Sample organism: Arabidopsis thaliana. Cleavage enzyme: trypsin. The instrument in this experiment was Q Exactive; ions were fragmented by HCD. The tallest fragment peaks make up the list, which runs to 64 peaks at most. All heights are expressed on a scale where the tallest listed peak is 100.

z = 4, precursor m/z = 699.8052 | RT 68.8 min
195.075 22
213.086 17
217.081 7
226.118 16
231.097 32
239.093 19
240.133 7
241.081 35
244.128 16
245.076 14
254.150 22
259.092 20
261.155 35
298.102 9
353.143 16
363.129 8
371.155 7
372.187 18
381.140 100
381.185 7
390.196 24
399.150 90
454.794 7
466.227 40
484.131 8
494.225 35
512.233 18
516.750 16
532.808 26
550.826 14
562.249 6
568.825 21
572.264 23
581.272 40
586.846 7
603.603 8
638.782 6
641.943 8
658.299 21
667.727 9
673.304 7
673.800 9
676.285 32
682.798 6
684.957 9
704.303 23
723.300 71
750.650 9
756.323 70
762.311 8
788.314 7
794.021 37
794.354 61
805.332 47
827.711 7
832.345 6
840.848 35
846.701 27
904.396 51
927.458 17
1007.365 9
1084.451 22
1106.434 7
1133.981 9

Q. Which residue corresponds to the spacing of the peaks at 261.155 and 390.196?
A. gap=129.041; residue=glutamate (E); residue mass=129.043

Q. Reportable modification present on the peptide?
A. No, none to report.

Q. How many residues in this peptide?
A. The peptide is 25 residues long.

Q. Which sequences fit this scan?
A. EEGTLVDEDKGTDMDEKVENGDENK
Match confidence: near certain, 99%
Competing matches: none close

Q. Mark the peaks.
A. 399.150 [b4-H2O], 723.300 [y19^3+], 756.323 [y20^3+], 794.354 [y21^3+ 13C], 904.396 [y8], 805.332 [y7], 581.272 [y10^2+], 794.021 [y21^3+], 241.081 [b2-H2O], 261.155 [y2], 840.848 [y15^2+], 231.097 [a2], 676.285 [y6], 846.701 [y23^3+], 390.196 [y3], 704.303 [y12^2+], 572.264 [y10-H2O^2+], 1084.451 [y19^2+], 259.092 [b2], 512.233 [b5-H2O], 372.187 [y3-H2O], 516.750 [y9^2+], 244.128 [y2-NH3], 245.076 [internal DE], 298.102 [b3-H2O], 1133.981 [y20^2+], 684.957 [y18^3+], 603.603 [y16^3+], 641.943 [y17^3+], 827.711 [y22^3+], 217.081 [internal TD], 638.782 [y11^2+], 832.345 [y15-NH3^2+], 562.249 [y5]